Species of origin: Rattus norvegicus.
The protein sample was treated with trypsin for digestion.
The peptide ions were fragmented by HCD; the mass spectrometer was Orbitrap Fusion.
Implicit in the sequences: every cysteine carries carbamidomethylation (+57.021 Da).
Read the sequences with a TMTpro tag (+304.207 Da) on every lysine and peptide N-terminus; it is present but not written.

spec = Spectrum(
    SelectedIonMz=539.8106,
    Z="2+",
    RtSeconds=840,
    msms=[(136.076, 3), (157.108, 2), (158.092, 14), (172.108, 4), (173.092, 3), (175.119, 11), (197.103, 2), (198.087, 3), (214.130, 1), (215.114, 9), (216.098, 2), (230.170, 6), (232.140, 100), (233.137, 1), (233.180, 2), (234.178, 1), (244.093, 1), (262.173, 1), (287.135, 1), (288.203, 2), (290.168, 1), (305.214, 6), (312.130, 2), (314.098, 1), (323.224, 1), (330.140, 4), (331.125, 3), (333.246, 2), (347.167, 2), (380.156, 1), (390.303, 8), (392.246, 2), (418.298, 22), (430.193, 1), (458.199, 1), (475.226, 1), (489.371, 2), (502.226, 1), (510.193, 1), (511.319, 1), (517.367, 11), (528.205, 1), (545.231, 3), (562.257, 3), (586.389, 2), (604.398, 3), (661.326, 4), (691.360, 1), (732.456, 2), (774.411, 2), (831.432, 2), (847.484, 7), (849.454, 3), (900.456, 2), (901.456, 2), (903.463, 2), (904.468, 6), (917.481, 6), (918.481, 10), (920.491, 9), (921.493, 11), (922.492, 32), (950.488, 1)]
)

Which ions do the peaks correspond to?
y1 +R	175.12
y2 +G	232.14
y3 +D	347.17
y4 +Q	475.23
y5 +S	562.26
y6 +V	661.33
b1 +L	418.30
b2 +V	517.37
b3 +S	604.40
b4 +Q	732.46
b5 +D	847.48
y1-H2O	157.11
y1-NH3	158.09
y2-H2O	214.13
y2-NH3	215.11
y3-NH3	330.14
y4-NH3	458.20
y5-NH3	545.23
b3-H2O	586.39
a1	390.30
a2	489.37
int. SQ-H2O	198.09
int. SQ	216.10
int. QD	244.09
int. SQD	331.13
int. VSQD	430.19
tag ion	305.21

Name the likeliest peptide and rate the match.
LVSQDGR
Probability correct: 0.99
Competing matches: n/a

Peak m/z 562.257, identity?
mz=562.257; ion=y5; description=the last 5 residues (SQDGR), charge 1+

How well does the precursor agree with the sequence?
The m/z should be 539.8124 in theory, so the error is -3.4 ppm.